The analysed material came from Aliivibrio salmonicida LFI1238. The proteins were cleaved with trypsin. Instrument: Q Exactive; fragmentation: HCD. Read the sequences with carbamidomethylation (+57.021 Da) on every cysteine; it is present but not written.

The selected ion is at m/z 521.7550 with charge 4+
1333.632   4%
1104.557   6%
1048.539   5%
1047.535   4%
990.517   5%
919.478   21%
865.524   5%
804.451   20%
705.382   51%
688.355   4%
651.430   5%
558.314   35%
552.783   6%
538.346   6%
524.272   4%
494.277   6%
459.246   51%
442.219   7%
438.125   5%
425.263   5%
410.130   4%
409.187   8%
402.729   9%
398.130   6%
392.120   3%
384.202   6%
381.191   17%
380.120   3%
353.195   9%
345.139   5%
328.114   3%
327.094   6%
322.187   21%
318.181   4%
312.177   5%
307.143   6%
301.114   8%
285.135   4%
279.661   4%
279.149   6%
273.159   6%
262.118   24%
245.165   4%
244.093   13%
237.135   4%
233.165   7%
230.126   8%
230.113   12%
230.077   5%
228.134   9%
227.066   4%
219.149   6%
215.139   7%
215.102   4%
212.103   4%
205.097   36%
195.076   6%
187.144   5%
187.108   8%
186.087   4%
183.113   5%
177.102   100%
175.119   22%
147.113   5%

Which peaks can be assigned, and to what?
175.119 → y1
177.102 → a2
186.087 → int. GGA
187.108 → int. DV-CO
187.144 → int. IT-CO
205.097 → b2
212.103 → int. TQ-H2O
215.102 → int. DV
215.139 → int. IT
230.077 → int. DN
230.113 → int. TQ
230.126 → y3^2
237.135 → int. VH
244.093 → int. QD
262.118 → b3
279.661 → y4^2
285.135 → int. HF
301.114 → int. GGAD
318.181 → int. GFI
322.187 → y2
345.139 → int. TQD
353.195 → y5^2
381.191 → a4
384.202 → int. FVH
402.729 → y6^2
409.187 → b4
442.219 → y3-NH3
459.246 → y3
524.272 → y9^2
552.783 → y10^2
558.314 → y4
688.355 → y5-NH3
705.382 → y5
804.451 → y6
919.478 → y7
990.517 → y8
1047.535 → y9
1048.539 → y9 isotope
1104.557 → y10
1333.632 → y12

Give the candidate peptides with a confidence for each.
GFGFITQDNGGADVFVHFR
Estimated confidence: almost certain, 99%
Next best: nothing close
Further peaks fit a co-eluting peptide: LNINEIDVLLIHR [z=3] - b2 228.134, y2 312.177, y3 425.263, y4 538.346, y5 651.430, y7 865.524